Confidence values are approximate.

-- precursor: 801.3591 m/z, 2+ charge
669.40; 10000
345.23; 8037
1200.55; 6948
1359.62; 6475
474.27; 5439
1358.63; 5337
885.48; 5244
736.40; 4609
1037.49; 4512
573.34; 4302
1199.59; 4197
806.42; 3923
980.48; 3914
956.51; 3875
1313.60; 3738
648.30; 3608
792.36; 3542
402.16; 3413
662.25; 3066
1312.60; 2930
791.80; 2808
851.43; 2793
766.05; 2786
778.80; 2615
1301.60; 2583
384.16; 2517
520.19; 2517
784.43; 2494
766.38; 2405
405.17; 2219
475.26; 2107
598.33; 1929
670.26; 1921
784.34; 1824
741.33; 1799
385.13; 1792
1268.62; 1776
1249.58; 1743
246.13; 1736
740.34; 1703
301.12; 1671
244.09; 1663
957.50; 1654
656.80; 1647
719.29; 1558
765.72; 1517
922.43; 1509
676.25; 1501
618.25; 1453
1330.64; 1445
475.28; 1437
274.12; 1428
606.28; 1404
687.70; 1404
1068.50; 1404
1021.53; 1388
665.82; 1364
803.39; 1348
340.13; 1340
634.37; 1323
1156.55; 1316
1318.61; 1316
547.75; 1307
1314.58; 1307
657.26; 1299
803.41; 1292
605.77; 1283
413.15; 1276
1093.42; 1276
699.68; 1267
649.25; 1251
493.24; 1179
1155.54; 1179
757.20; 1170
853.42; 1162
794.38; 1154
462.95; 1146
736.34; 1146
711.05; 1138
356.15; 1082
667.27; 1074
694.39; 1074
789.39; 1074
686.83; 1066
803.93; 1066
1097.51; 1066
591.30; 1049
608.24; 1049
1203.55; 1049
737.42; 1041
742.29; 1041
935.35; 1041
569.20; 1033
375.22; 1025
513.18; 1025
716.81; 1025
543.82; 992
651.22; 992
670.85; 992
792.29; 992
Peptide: DQGTYE[+57.0215]DYVEGLR
Match probability: 70%
What each peak is: 345.23 (y3), 1200.55 (y9), 474.27 (y4), 1358.63 (y11), 736.40 (y6), 1037.49 (y8), 573.34 (y5), 792.36 (parent-18^2), 402.16 (b4), 851.43 (y7), 1301.60 (y10), 384.16 (b4-18), 385.13 (b4-17), 301.12 (b3), 244.09 (b2)

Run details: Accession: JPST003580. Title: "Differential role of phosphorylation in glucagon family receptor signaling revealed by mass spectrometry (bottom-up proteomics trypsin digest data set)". Origin (species): Homo sapiens. The study asks which C-terminal tail residues of glucagon-family class B1 GPCRs (GCGR, GIPR, GLP-1R) become phosphorylated after agonist stimulation. In this bottom-up dataset, HEK293-derived cells transiently expressing FLAG-tagged GCGR or GIPR were stimulated for 10 min with 1 µM native peptide agonist or DMSO vehicle. In a further GCGR experiment, cells were treated with a biotinylated agonist or antagonist and the receptor was enriched on streptavidin. Receptors were immunoprecipitated or enriched and digested with trypsin for phosphopeptide quantification. Recorded for this sample: strain: FreeStyle 293-F; material: cells; treatment: glucagon (1-29); dose: 1 µM; time: 10 min. Enzymatic digestion was performed using trypsin.